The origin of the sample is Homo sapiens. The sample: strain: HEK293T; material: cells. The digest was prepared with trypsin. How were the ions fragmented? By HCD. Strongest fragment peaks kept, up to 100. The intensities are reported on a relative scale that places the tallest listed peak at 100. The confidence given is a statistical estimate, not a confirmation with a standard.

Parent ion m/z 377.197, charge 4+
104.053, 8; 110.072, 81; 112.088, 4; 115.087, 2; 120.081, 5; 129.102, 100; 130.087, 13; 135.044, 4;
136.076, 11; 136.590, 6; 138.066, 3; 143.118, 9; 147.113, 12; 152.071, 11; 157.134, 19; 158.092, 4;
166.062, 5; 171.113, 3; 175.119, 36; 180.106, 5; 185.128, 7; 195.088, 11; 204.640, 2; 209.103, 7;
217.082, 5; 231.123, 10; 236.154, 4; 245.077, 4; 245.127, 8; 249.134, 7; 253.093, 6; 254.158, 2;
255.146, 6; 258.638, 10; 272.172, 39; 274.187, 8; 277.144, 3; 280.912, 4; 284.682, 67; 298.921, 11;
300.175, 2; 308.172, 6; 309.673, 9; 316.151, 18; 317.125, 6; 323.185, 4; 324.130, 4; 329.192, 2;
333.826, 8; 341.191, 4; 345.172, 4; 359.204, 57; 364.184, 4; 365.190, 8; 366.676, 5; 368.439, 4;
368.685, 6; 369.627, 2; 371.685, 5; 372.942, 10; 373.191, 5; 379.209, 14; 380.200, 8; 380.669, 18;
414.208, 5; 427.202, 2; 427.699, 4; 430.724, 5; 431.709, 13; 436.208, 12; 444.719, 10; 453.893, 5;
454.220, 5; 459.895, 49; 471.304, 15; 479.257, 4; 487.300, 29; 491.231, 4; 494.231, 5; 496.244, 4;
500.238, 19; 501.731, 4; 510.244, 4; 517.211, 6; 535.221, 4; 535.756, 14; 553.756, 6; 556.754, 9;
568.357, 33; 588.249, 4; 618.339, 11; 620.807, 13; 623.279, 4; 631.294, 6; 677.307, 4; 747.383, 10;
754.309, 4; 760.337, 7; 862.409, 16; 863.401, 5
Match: KHGLAHDEMKSPR (secure)
Modified residues: none
Calculated monoisotopic mass: 1504.7569 Da
Share of listed intensity explained: 56%
Source protein: Thyroid hormone receptor-associated protein 3 (THRAP3, Q9Y2W1)
Location: 688-700
Taxon: Homo sapiens
Precursor neutral mass: 1504.759 Da
Assignments: 104.053 [immonium M] | 110.072 [immonium H] | 112.088 [immonium R-NH3] | 136.590 [y2++] | 143.118 [internal GL-CO] | 157.134 [internal LA-CO] | 158.092 [y1-NH3] | 171.113 [internal GL] | 175.119 [y1] | 180.106 [y3++] | 185.128 [internal LA] | 195.088 [internal HG] | 209.103 [internal AH] | 217.082 [internal DE-CO] | 245.077 [internal DE] | 249.134 [b2-NH3] | 253.093 [internal HD] | 254.158 [b5++] | 255.146 [y2-NH3] | 272.172 [y2] | 308.172 [internal HGL] | 309.673 [y5++] | 323.185 [b3] | 324.130 [internal AHD] | 333.826 [y8+++] | 341.191 [y3-H2O] | 345.172 [y12++++] | 359.204 [y3] | 365.190 [y6-H2O++] | 371.685 [b7-NH3++] | 372.942 [precursor-NH3++++] | 373.191 [precursor-NH3++++ isotope] | 379.209 [internal HGLA] | 380.200 [b7++] | 414.208 [y11+++] | 431.709 [y7++] | 436.208 [b8-NH3++] | 444.719 [b8++] | 459.895 [y12+++] | 487.300 [y4] | 491.231 [y8-H2O++] | 500.238 [y8++] | 501.731 [b9-NH3++] | 510.244 [b9++] | 535.756 [y9++] | 618.339 [y5] | 620.807 [y11++] | 747.383 [y6] | 862.409 [y7]